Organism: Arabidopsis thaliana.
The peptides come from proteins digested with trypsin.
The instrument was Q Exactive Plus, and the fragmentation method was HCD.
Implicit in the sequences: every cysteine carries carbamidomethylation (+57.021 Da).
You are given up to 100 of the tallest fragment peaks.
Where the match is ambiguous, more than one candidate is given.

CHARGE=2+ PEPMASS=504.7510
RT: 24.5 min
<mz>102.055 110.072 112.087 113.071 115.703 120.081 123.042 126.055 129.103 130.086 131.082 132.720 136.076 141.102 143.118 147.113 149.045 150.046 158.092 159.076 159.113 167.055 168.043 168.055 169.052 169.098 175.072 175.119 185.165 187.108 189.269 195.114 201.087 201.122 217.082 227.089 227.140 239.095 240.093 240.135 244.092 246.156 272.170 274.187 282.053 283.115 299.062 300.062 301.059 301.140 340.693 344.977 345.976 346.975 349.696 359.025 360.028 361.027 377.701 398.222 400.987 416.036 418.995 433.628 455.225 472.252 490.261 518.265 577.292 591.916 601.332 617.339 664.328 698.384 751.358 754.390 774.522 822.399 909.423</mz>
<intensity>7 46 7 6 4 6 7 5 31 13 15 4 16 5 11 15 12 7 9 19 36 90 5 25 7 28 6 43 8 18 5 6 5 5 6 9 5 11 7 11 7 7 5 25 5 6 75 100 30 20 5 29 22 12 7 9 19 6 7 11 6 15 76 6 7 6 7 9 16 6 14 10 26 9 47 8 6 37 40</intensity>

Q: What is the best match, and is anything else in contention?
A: VSASSSSEVR
Probability: 99%

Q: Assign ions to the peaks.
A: 102.06 = immonium E, 112.09 = immonium R-17, 158.09 = y1-17, 159.11 = a2, 169.10 = b2-18, 175.12 = y1, 187.11 = b2, 240.14 = b3-18, 274.19 = y2, 455.23 = y9(2+), 472.25 = y4-18, 490.26 = y4, 577.29 = y5, 664.33 = y6, 751.36 = y7, 822.40 = y8, 909.42 = y9

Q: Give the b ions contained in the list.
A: b2.

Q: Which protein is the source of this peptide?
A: DNA damage-repair/toleration protein DRT102 (DRT102, Q05212), residues 59 to 68 (other genes whose proteins hold it: 4).

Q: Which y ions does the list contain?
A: y1, y2, y4, y5, y6, y7, y8 and y9.